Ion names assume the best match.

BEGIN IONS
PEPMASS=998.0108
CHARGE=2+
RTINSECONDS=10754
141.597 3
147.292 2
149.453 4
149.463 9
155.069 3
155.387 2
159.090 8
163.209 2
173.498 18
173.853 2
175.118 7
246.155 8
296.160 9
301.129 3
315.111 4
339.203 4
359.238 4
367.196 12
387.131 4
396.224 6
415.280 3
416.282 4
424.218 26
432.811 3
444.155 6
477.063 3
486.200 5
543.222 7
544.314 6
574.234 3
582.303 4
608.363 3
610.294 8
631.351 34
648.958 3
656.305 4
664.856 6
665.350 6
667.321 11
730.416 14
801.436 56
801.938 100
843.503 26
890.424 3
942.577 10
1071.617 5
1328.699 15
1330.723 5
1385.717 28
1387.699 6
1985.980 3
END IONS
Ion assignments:
175.118  y1 +R
246.155  y2 +A
359.238  y3 +L
544.314  y5 +NA
631.351  y6 +S
730.416  y7 +V
843.503  y8 +L
942.577  y9 +V
1071.617  y10 +E
1328.699  y12 +PC(+57.02)
664.856  y12(2+)
1385.717  y13 +G
296.160  b3 +(-17.03)-QLA
367.196  b4 +A
424.218  b5 +G
610.294  b6 +W
667.321  b7 +G
339.203  a4
396.224  a5
582.303  a6
301.129  internal-GWG
315.111  internal-GPC(+57.02)
387.131  internal-PC(+57.02)E
444.155  internal-GPC(+57.02)E
486.200  internal-PC(+57.02)EV
159.090  imm. W
Peptide: (-17.03)-QLAAGWGPC(+57.02)EVLVSNALAR
ID confidence: very high, 99%
Could also be: none close
Explained intensity: 52%
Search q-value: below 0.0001
Taxon: Mus musculus
Order not shown by the fragments: Q1-A3, P8-C9, N15-A16

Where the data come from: Source organism: Mus musculus. Cleavage enzyme: trypsin. Instrument and fragmentation method: Orbitrap Fusion Lumos, HCD.